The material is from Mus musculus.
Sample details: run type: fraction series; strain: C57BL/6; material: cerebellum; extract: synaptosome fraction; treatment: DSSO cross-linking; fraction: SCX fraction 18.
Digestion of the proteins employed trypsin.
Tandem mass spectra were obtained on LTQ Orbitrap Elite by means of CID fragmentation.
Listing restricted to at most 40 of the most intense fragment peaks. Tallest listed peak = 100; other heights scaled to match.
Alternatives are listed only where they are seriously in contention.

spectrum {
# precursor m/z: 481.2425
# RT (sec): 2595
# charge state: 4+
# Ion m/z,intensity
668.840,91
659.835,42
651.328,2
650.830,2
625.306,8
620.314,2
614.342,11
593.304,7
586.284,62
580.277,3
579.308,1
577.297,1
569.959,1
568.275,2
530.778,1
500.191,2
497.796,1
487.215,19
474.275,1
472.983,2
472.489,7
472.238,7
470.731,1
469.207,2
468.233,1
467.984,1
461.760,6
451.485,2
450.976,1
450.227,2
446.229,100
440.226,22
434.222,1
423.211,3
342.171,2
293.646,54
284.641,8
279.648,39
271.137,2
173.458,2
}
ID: GKDDAVPSSTSESSALSRK
Conf.: about even, 60%
Runners-up: another sequence or form (about even, 40%)
Measured neutral mass: 1920.941 Da
Annotation: 284.641 -> b6-18^2, 293.646 -> b6^2, 342.171 -> b7^2, 446.229 -> y13^3, 469.207 -> b5-18, 487.215 -> b5, 568.275 -> b6-18, 586.284 -> b6, 620.314 -> y12^2, 659.835 -> y13-18^2, 668.840 -> y13^2